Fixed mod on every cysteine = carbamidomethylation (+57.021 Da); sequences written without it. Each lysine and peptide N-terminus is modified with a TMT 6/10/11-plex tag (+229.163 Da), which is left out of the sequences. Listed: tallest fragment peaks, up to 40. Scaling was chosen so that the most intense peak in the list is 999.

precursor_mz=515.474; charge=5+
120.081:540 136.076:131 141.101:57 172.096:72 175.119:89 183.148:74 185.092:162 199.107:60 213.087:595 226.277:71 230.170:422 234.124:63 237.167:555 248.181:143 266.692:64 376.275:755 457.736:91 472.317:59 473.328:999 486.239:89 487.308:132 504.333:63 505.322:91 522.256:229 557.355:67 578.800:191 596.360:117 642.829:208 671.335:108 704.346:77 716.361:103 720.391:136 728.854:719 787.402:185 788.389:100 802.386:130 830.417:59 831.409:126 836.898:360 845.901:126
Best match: DREFHELQGDFSVPDVPK
How sure: confident
Other contenders: none
Modifications: only the fixed ones | Matched intensity: 75% | Backbone bonds with an ion: 10 of 17 | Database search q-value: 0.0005 | From protein: Vam6/Vps39-like protein (VPS39, Q96JC1) | Position in protein: 151-168 | Taxon: Homo sapiens
Fragment assignments: y2 (473.328), y1 (376.275), b10(2+) (728.854), internal-PD (213.087), y2(2+) (237.167), F immonium (120.081), intact tag (230.170), b12-H2O(2+) (836.898), b6(2+) (522.256), b8(2+) (642.829), b7(2+) (578.800), internal-PD-CO (185.092), b11(2+) (802.386), b12(2+) (845.901), b9(2+) (671.335), b5(2+) (457.736), b10(3+) (486.239)

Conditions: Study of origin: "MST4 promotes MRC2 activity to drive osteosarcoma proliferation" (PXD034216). This sample is of Homo sapiens origin. Experimental condition: strain: SaOS-2; material: osteosarcoma cells; tmt mix: MST4 overexpression and empty vector control, three replicates each. Proteolysis was carried out with trypsin. Instrument and fragmentation method: Orbitrap Fusion, HCD.